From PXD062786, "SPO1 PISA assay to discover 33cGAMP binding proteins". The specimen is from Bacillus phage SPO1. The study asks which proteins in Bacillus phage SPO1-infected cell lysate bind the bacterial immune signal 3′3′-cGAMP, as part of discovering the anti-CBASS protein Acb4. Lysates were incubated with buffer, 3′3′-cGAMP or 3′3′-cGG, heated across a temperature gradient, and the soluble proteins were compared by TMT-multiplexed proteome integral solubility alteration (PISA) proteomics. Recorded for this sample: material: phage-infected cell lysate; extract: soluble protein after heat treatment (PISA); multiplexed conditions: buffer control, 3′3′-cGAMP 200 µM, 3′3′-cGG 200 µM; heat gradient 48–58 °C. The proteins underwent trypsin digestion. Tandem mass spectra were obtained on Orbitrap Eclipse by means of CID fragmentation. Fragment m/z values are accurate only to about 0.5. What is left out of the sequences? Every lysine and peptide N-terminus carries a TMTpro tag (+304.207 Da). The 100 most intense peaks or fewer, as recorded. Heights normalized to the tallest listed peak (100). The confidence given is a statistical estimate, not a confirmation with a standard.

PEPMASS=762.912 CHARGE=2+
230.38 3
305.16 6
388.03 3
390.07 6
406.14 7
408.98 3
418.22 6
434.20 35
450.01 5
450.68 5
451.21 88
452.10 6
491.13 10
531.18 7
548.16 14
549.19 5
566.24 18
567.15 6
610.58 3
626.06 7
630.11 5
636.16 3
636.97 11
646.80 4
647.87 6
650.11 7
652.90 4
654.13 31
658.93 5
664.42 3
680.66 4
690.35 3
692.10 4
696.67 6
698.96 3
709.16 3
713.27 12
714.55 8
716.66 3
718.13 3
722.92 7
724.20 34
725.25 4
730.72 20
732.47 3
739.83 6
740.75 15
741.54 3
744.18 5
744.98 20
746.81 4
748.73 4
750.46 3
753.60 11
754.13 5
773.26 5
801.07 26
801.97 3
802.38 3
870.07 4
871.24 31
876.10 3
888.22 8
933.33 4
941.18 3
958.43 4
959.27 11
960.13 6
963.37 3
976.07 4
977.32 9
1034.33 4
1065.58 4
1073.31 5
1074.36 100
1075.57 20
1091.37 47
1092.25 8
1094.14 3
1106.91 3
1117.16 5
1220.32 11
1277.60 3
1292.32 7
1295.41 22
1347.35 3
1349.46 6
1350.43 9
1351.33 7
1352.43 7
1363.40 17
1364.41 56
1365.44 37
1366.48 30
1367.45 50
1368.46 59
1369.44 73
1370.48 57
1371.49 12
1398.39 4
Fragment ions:
1074.36,b7
451.21,y1
1091.37,y7
434.20,b1
724.20,y4
654.13,b3
871.24,y5
801.07,b4
566.24,y2
548.16,y2-18
753.60,precursor-18^2
959.27,b6
636.97,y3
491.13,b2
1092.25,y7 13C
888.22,b5
626.06,a3
406.14,a1
567.15,y2 13C
452.10,y1 13C
960.13,b6 13C
1073.31,y7-18
1034.33,y6
725.25,y4 13C
636.16,b3-18
801.97,b4 13C
Sequences that fit:
1. EGYFSADK [very high]
Formula: C57[13C]14H107N11[15N]4O21
Monoisotopic mass: 1523.8117 Da
Backbone bonds with an ion: 7 of 7
Order not fixed by the main ion series: none